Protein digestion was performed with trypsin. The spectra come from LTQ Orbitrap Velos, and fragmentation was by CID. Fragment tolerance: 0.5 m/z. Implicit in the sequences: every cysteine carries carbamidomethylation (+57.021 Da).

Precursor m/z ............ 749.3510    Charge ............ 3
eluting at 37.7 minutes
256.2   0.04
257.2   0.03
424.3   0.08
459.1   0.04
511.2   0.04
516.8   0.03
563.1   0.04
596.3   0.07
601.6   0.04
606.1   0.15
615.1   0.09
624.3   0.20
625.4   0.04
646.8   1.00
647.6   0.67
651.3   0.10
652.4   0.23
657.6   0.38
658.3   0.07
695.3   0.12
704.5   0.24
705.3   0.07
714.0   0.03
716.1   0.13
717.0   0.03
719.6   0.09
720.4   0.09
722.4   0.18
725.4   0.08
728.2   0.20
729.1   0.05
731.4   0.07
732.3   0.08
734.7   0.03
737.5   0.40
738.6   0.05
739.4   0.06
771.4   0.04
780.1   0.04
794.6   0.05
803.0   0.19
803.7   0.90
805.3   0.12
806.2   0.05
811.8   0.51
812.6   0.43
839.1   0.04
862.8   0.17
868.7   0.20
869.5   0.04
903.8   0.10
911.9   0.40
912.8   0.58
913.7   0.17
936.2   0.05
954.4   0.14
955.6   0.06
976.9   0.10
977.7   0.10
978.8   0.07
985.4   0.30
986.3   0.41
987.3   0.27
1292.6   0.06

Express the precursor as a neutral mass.
Neutral mass = 3 × (m/z − 1.00728) = 2245.031 Da.

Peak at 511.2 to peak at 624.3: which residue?
The two peaks differ by 113.1; this matches leucine or isoleucine (L/I), residue mass 113.1.

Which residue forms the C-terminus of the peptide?
The residue is arginine (R).

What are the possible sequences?
- YLM(ox)SLQSDPYM(ox)FHQANLR - confident

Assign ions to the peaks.
ion	m/z
b3	424.3
b4	511.2
y8 2+	516.8
a5	596.3
b5	624.3
b5 isotope	625.4
y10 2+	646.8
y16 3+	657.6
y17 3+ or y11-H2O 2+	695.3
y11 2+	704.5
y13-H2O 2+	803.0
y13 2+	811.8
y14 2+	868.7
y15 2+	911.9
b8	954.4
y16 2+	985.4
y10	1292.6